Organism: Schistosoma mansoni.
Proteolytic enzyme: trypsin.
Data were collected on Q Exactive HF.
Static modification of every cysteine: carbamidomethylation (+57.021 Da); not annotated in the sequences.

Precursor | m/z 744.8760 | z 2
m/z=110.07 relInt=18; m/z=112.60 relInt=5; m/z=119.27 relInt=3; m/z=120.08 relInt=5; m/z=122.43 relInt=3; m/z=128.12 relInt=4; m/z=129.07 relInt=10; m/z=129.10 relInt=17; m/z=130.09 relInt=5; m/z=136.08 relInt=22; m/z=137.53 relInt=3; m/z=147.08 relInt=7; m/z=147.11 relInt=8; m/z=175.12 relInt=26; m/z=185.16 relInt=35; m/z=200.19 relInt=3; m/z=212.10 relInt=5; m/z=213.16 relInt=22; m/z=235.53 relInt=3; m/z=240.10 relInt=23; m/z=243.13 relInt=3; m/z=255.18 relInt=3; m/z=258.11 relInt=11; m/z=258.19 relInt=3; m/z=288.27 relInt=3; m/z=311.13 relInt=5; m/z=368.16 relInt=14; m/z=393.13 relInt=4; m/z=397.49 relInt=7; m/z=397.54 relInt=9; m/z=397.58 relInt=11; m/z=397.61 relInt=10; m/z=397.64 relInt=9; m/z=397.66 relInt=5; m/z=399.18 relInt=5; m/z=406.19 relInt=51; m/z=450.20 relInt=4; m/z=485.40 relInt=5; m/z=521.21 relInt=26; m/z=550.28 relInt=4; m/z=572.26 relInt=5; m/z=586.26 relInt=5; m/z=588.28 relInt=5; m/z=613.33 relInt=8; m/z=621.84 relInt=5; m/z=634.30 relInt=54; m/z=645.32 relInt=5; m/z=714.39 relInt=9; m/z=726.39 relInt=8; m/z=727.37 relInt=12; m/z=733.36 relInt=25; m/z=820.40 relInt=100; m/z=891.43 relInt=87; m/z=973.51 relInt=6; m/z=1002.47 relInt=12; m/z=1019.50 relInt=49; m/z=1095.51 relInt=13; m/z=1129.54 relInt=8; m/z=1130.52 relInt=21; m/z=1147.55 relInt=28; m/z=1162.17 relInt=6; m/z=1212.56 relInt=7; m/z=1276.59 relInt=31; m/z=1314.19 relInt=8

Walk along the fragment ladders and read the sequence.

Neutral precursor mass: 1487.737 Da, from m/z 744.8760 at charge 2+.

Reading the y ions from the C-terminus, with water plus a proton (19.018) as the start:
y1 175.12: +156.10 = R
y3 406.19: +231.07 = a mass that would fit A + C(+57.02)
y4 521.21: +115.02 = D
y5 634.30: +113.09 = L/I
y6 733.36: +99.06 = V
y7 820.40: +87.04 = S
y8 891.43: +71.03 = A
y9 1019.50: +128.07 = Q
y10 1147.55: +128.05 = Q
y11 1276.59: +129.04 = E
Intact peptide (MH+) less the final y ion: 212.15 = a mass that would fit L/I + V

Combined: {212.15}EQQASVLD{231.07}R. These steps give only the mass of each gap. L is written for L/I.

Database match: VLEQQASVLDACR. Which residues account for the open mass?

212.15 Da is VL, whose residues add up to 212.152.
231.07 Da is AC[+57.0215], whose residues add up to 231.068.
Calculated mass 1487.740 Da; observed 1487.737 Da.

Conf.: 99%
Peak assignments: 175.12 [y1], 406.19 [y3], 521.21 [y4], 634.30 [y5], 733.36 [y6], 820.40 [y7], 891.43 [y8], 1019.50 [y9], 1147.55 [y10], 1276.59 [y11], 213.16 [b2], 1002.47 [y9-NH3], 1129.54 [y10-H2O], 1130.52 [y10-NH3], 185.16 [a2], 240.10 [int EQ-H2O], 243.13 [int LE], 258.11 [int EQ]